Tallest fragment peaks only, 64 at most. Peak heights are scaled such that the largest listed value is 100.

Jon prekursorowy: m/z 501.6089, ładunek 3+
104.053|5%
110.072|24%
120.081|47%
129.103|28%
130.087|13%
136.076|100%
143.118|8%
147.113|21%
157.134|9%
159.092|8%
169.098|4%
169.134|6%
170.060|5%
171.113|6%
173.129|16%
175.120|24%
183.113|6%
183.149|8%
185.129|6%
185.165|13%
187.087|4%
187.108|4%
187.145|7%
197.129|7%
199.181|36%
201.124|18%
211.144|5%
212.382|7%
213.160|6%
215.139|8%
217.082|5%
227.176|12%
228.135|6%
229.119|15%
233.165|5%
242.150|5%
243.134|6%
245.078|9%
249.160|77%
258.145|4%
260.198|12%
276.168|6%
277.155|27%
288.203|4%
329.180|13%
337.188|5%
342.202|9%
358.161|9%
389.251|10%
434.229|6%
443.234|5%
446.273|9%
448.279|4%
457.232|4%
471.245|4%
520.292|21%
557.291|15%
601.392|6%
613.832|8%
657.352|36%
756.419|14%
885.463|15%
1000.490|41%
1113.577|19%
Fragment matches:
175.120 y1
276.168 y2
389.251 y3
520.292 y4
657.352 y5
329.180 y5^2
756.419 y6
885.463 y7
443.234 y7^2
1000.490 y8
1113.577 y9
557.291 y9^2
613.832 y10^2
277.155 b2
434.229 y7-18^2
249.160 a2
187.145 int. LT-28
197.129 int. LT-18
199.181 int. II-28
201.124 int. ID-28
215.139 int. LT
217.082 int. DE-28
227.176 int. II
229.119 int. ID
245.078 int. DE
342.202 int. IID
358.161 int. IDE
457.232 int. IDEV
471.245 int. IIDE
104.053 M immonium
110.072 H immonium
136.076 Y immonium
Assignment: IYIIDEVHMLTR [99%]
Matched intensity: 67%
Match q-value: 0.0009
Order not shown by the fragments: I1-Y2

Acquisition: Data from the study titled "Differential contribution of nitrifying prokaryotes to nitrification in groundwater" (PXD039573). The sample: material: groundwater filter biomass (0.2 µm); setting: karstic carbonate rock aquifer groundwater; extract: phenol-chloroform protein extract, in-gel tryptic digest. Proteolytic enzyme: trypsin. Mass spectrometer: Q Exactive HF. Fragmentation method: HCD.